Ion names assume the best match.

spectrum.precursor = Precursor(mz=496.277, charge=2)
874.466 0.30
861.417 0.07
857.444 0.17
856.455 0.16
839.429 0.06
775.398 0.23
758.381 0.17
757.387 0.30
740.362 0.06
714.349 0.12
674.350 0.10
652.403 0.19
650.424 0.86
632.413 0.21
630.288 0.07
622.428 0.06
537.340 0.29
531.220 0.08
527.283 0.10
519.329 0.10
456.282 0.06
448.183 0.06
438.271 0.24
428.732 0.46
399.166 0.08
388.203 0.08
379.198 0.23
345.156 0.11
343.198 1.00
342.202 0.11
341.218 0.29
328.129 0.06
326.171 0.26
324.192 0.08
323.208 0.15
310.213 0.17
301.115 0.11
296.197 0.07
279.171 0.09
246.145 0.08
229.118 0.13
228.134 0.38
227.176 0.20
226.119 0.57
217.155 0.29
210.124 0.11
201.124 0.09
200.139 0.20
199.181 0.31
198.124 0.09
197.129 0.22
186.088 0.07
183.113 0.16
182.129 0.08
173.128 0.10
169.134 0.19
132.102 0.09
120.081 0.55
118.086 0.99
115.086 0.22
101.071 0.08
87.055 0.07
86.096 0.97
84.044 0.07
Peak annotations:
* 118.086 = y1 +V
* 217.155 = y2 +V
* 227.176 = b2 +LL
* 342.202 = b3 +D
* 527.283 = b5 +AN
* 674.350 = b6 +F
* 775.398 = b7 +T
* 874.466 = b8 +V
* 324.192 = b3-H2O
* 757.387 = b7-H2O
* 856.455 = b8-H2O
* 857.444 = b8-NH3
* 199.181 = a2
* 301.115 = internal DAN
* 448.183 = internal DANF
* 86.096 = imm(L/I)
* 87.055 = imm(N)
* 120.081 = imm(F)
Candidate peptides:
- LLDANFTVV - 0.99
Molecular formula: C46H74N10O14
Explained intensity: 37%
Backbone bonds with an ion: 6 of 8
Protein match: Nucleolar protein 11 (NOL11, Q9H8H0)
Taxon: Homo sapiens
Neutral mass: 990.539 Da
Stretches of unproven order: A4-N5
Further peaks fit a co-eluting peptide: QVIPVLPQV (2+), giving b2 228.134, y2 246.145, b3 341.218, y3 343.198, b4 438.271, y4 456.282, b5 537.340, b6 650.424, y6 652.403

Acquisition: Organism of origin: Homo sapiens. Sample details: run type: fraction series; strain: SK-N-MC expressing HLA-A*02:01; material: cells; health: Ewing sarcoma; treatment: interferon gamma; dose: 100 IU/mL; time: 24 h; extract: HLA class I peptides (bb7.2 immunoprecipitation); fraction: 6. No protease step here; the peptides were measured undigested. Instrument = Orbitrap Fusion; fragmentation = HCD.